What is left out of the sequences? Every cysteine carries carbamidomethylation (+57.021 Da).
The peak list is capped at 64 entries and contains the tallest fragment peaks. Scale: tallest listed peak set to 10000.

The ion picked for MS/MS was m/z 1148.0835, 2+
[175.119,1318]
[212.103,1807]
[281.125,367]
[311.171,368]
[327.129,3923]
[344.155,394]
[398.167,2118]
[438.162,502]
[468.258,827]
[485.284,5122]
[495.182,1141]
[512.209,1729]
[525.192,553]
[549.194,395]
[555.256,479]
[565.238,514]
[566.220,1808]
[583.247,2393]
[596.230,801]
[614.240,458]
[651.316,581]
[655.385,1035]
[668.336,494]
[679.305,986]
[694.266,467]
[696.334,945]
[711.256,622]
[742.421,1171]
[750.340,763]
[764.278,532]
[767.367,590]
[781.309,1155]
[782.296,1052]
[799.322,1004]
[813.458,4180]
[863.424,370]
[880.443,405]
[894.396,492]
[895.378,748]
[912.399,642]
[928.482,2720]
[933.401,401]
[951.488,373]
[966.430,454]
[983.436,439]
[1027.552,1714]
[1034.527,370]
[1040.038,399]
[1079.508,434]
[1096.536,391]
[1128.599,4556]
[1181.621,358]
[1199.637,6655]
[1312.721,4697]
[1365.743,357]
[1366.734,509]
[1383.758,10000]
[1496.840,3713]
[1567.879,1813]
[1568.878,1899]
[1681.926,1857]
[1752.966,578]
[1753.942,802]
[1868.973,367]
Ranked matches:
* SEPNDANAIALATVDASGLPNVR - 0.99
Molecular formula: C96H159N29O36
Error: +1.0 ppm
Matched intensity: 84%
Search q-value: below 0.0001
Protein match: Pyridoxine/pyridoxamine 5'-phosphate oxidase (pdxH, Q5LRI7)
Residues: 27-49
Species: Ruegeria pomeroyi
Order not shown by the fragments: S1-E2, P3-D5, G18-L19, P20-V22
Assignments: 175.119 [y1] | 485.284 [y4] | 655.385 [y6] | 742.421 [y7] | 813.458 [y8] | 928.482 [y9] | 1027.552 [y10] | 1128.599 [y11] | 1199.637 [y12] | 1312.721 [y13] | 1383.758 [y14] | 1496.840 [y15] | 1567.879 [y16] | 1681.926 [y17] | 1752.966 [y18] | 1040.038 [y21²⁺] | 614.240 [b6] | 799.322 [b8] | 912.399 [b9] | 983.436 [b10] | 1096.536 [b11] | 468.258 [y4-NH3] | 1181.621 [y12-H2O] | 1365.743 [y14-H2O] | 1366.734 [y14-NH3] | 525.192 [b5-H2O] | 596.230 [b6-H2O] | 711.256 [b7-NH3] | 781.309 [b8-H2O] | 782.296 [b8-NH3] | 894.396 [b9-H2O] | 895.378 [b9-NH3] | 1079.508 [b11-NH3] | 212.103 [internal PN] | 311.171 [internal PNV] | 327.129 [internal PND] | 398.167 [internal PNDA] | 512.209 [internal PNDAN] | 583.247 [internal PNDANA] | 1568.878 [y16 13C]

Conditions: The study covers Alteromonas macleodii and Ruegeria pomeroyi DSS-3. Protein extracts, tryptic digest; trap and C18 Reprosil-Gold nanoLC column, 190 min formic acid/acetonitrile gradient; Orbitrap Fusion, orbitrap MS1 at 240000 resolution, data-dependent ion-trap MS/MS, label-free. Sample details: strain: DSS-3; material: cells; medium: glucose + acetate. Digest: trypsin. Which instrument? Orbitrap Fusion.